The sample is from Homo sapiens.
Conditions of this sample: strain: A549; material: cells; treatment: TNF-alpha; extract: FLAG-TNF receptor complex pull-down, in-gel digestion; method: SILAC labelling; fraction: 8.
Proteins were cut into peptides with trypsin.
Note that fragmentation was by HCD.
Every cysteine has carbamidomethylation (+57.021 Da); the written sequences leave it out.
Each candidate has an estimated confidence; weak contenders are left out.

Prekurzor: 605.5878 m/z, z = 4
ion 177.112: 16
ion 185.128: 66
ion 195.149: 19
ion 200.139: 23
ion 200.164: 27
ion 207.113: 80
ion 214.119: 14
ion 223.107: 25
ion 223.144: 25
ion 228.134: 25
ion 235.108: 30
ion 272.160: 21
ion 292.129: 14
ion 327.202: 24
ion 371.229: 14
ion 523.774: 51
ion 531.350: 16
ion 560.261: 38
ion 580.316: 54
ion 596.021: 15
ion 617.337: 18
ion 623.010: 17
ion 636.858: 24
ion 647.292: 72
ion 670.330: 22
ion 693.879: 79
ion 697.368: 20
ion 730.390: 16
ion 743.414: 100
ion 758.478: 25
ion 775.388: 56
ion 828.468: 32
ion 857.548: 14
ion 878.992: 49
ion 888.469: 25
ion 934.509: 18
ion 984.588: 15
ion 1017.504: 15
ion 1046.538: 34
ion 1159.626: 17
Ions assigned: 185.13: AI internal | 200.14: a2 | 214.12: VN internal | 228.13: b2 | 272.16: LSA internal | 292.13: YQ internal | 327.20: b3 | 523.77: y9(2+) | 560.26: y4 | 580.32: y10(2+) | 636.86: y11(2+) | 647.29: y5 | 693.88: y12(2+) | 743.41: y13(2+) | 775.39: y6 | 888.47: y7 | 1046.54: y9 | 1159.63: y10
Top hit: (+43.01)-IAVSYQTKVNLLSAIKSPCQR
Estimated confidence: very likely
Mods: carbamylation on the N-terminus | Chemical formula: C105H179N31O32S | Calculated monoisotopic mass: 2418.3053 Da | Precursor mass error: +6.9 ppm | Taxon: Homo sapiens | Neutral mass: 2418.322 Da